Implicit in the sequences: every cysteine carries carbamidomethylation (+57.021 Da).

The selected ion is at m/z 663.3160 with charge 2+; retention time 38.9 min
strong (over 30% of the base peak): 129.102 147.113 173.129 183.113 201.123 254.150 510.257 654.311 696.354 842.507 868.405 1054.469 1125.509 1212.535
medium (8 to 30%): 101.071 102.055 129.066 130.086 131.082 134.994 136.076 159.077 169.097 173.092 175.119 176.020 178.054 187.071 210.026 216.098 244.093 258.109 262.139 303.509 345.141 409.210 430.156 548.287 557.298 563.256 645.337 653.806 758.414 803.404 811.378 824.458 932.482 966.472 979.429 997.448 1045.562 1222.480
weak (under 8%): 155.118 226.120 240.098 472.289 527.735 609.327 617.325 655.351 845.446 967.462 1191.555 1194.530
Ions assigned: 147.11 = y1; 262.14 = y2; 409.21 = y3; 510.26 = y4; 609.33 = y5; 696.35 = y6; 811.38 = y7; 868.41 = y8; 997.45 = y9; 1054.47 = y10; 527.74 = y10++; 1125.51 = y11; 563.26 = y11++; 1212.54 = y12; 201.12 = b2; 129.10 = y1-H2O; 130.09 = y1-NH3; 979.43 = y9-H2O; 1194.53 = y12-H2O; 183.11 = b2-H2O; 254.15 = b3-H2O; 173.13 = a2; 654.31 = parent-H2O++; 101.07 = int AG-CO; 129.07 = int AG; 131.08 = int SA-CO; 159.08 = int SA; 187.07 = int GE; 216.10 = int SAG; 240.10 = int AGE-H2O; 244.09 = int GEG; 258.11 = int AGE; 345.14 = int SAGE; 102.06 = Imm-E
Candidate peptides: {"LSAGEGDSVTFDK": 0.99}
Modified residues: none
Bonds covered: 12 of 12
Neutral mass: 1324.617 Da

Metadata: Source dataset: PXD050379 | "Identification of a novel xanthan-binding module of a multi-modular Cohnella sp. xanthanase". Taxonomy: Cohnella sp. Sample conditions: strain: 56 VKM B-36720; genome: JAZDQE000000000; material: culture supernatant (secretome); extract: in-gel tryptic digest. Enzyme used for proteolysis: trypsin. Spectra were acquired by HCD fragmentation; the instrument was Q Exactive HF.